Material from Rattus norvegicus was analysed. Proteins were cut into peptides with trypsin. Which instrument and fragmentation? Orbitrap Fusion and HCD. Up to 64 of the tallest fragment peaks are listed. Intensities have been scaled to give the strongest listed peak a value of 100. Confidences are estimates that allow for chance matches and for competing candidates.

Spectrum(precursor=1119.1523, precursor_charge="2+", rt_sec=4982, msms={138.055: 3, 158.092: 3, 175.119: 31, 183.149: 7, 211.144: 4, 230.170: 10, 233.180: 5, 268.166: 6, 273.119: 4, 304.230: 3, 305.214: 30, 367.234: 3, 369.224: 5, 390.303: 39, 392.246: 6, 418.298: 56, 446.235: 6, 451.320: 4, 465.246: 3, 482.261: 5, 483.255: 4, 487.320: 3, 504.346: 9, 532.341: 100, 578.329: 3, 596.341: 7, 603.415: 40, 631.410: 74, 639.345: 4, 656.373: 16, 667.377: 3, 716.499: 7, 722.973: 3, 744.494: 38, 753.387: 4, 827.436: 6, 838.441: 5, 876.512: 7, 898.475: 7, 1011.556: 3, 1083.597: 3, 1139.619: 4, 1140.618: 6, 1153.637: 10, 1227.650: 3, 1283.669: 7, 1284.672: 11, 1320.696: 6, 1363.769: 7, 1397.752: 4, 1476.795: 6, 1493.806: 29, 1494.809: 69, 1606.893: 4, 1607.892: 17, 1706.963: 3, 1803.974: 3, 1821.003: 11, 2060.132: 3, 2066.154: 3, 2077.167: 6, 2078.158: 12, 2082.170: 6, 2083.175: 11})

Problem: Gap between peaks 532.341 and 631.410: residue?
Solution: They sit 99.069 apart, and that matches valine (V) (residue mass 99.068).

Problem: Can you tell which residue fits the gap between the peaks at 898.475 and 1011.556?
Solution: The residue matching the gap of 113.081 is leucine or isoleucine (L/I), residue mass 113.084.

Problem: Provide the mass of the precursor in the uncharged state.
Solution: In daltons, 2236.290, from (m/z − 1.00728) × 2.

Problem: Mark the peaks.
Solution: [(175.119, "y1 +R"), (446.235, "y4 +GVD"), (656.373, "y6 +PL"), (827.436, "y8 +GN"), (898.475, "y9 +A"), (1011.556, "y10 +I"), (1139.619, "y12 +GA"), (1283.669, "y14 +GS"), (1493.806, "y16 +PL"), (1606.893, "y17 +L"), (418.298, "b1 +[TMTpro]-I"), (532.341, "b2 +N"), (631.410, "b3 +V"), (744.494, "b4 +L"), (158.092, "y1-17"), (273.119, "y2-17"), (639.345, "y6-17"), (753.387, "y7-17"), (390.303, "a1"), (504.346, "a2"), (603.415, "a3"), (716.499, "a4"), (183.149, "internal LP-28"), (211.144, "internal LP"), (268.166, "internal PLG"), (367.234, "internal PLGV"), (482.261, "internal PLGVD"), (483.255, "internal PLGSGA"), (305.214, "tag ion"), (1284.672, "y14 isotope")]

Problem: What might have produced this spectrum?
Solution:
- [TMTpro]-INVLPLGSGAIAGNPLGVDR - high

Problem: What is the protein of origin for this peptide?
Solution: Argininosuccinate lyase (Asl, P20673), residues 194 to 213.